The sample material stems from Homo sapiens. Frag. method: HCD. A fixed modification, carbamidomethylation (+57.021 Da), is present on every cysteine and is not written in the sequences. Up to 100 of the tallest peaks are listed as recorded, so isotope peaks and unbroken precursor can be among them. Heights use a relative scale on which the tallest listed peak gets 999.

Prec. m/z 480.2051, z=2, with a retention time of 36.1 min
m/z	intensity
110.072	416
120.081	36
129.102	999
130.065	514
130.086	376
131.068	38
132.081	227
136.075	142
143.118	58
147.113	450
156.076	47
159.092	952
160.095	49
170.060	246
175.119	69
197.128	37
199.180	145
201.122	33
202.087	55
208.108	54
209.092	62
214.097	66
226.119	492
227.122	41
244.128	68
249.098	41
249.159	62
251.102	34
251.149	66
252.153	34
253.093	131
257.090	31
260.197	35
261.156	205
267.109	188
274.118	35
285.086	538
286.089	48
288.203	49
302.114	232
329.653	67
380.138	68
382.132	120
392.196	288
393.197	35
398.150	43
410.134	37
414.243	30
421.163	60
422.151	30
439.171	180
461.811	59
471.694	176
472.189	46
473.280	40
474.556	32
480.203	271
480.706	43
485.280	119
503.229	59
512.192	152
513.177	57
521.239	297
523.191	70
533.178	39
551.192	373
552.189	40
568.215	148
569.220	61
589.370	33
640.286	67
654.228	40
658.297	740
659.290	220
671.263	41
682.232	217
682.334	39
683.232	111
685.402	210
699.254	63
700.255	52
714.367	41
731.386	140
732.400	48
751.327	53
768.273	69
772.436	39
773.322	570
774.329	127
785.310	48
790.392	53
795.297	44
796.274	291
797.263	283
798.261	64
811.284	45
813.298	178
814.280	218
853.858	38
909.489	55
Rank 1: WDHEMNK [high]
Modified residues: none
Chemical formula: C41H58N12O13S
Calculated monoisotopic mass: 958.3967 Da
Cleavages seen: 6 of 6
Protein match: Exostosin-2 (EXT2, Q93063)
Residues: 573-579
Observed mass: 958.396 Da
Order taken from the database: none
Assigned peaks: imm(H) = 110.072 | y1-H2O+ = 129.102 | y1-NH3+ = 130.086 | y1+ = 147.113 | imm(W) = 159.092 | imm(W) 13C = 160.095 | y2-NH3+ = 244.128 | internal-HE-H2O = 249.098 | internal-DH = 253.093 | y2+ = 261.156 | internal-HE = 267.109 | a2+ = 274.118 | b2+ = 302.114 | y5++ = 329.653 | internal-DHE = 382.132 | y3+ = 392.196 | y3+ 13C = 393.197 | b6-H2O++ = 398.150 | b3-H2O+ = 421.163 | b3+ = 439.171 | p-NH3++ = 471.694 | p++ = 480.203 | p++ 13C = 480.706 | y4-H2O+ = 503.229 | internal-HEMN = 512.192 | internal-DHEM = 513.177 | y4+ = 521.239 | b4+ = 568.215 | b4+ 13C = 569.220 | y5-H2O+ = 640.286 | y5+ = 658.297 | a5+ = 671.263 | b5+ = 699.254 | b5+ 13C = 700.255 | y6+ = 773.322 | y6+ 13C = 774.329 | b6-NH3+ = 796.274 | b6+ = 813.298